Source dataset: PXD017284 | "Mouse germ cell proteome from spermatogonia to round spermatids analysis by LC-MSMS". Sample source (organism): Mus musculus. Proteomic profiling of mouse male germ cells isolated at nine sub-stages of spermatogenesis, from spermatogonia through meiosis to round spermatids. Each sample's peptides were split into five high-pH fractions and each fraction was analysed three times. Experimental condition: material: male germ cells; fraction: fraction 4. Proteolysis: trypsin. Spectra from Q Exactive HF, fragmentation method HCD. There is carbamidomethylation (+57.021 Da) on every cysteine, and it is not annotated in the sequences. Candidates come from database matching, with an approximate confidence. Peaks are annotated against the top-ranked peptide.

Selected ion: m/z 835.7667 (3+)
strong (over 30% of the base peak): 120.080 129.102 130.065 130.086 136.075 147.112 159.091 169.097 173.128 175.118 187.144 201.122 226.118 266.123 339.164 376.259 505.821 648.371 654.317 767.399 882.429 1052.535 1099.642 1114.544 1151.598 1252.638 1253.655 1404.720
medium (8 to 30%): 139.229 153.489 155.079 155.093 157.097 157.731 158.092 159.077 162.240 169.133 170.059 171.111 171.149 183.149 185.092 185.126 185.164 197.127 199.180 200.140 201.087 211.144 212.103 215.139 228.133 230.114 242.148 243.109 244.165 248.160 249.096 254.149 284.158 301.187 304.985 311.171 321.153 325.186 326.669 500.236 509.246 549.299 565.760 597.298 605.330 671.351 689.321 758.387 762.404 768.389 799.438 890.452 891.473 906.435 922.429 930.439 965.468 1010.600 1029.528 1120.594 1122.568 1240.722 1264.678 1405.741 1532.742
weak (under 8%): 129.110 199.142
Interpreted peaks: 129.102 = y1-18; 130.086 = y1-17; 136.075 = imm(Y); 147.112 = y1; 155.079 = b2; 248.160 = y2; 311.171 = a4; 321.153 = b4-18; 339.164 = b4; 500.236 = y4; 549.299 = b6; 597.298 = y5; 648.371 = b7; 654.317 = y6; 762.404 = b8; 767.399 = y7; 882.429 = y8; 890.452 = b9; 1052.535 = y10; 1122.568 = b11-18; 1151.598 = y11; 1252.638 = y12; 1253.655 = b12
Match: PGPSPLVNQYSLTVGLDLGPHDTK, probability 99%
Elemental formula: C112H177N29O36 | Mass error: -5.1 ppm | Precursor neutral mass: 2504.278 Da | Residues whose order the peaks leave open: P1-G2, P3-S4, P5-L6, Y10-L12, G15-L16, H21-D22